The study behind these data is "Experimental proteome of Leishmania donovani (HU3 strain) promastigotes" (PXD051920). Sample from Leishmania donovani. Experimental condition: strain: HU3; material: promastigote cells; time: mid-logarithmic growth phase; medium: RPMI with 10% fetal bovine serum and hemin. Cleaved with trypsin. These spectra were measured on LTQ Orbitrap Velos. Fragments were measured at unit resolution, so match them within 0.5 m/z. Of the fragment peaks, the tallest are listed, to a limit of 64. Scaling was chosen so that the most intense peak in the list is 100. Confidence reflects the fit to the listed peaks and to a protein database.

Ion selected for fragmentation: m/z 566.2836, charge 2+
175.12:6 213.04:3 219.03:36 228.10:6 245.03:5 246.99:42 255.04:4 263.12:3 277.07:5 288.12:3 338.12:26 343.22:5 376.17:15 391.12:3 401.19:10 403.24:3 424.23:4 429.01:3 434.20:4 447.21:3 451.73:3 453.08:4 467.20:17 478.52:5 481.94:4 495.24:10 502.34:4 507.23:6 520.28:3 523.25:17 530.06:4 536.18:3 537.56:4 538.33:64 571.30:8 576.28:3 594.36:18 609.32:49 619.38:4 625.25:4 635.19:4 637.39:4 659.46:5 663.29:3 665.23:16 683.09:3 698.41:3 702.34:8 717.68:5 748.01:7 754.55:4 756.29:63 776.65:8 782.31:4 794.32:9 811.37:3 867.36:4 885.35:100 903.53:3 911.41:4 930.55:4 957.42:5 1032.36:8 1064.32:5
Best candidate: VFEFAAEYR
Estimated confidence: 99%
Lower-ranked matches: nothing close
PTMs: none | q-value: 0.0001
Annotated peaks: 175.12 -> y1, 219.03 -> a2, 246.99 -> b2, 338.12 -> y2, 376.17 -> b3, 467.20 -> y3, 495.24 -> a4, 520.28 -> y4-H2O, 523.25 -> b4, 538.33 -> y4, 576.28 -> b5-H2O, 594.36 -> b5, 609.32 -> y5, 665.23 -> b6, 756.29 -> y6, 794.32 -> b7, 867.36 -> y7-H2O, 885.35 -> y7, 957.42 -> b8, 1032.36 -> y8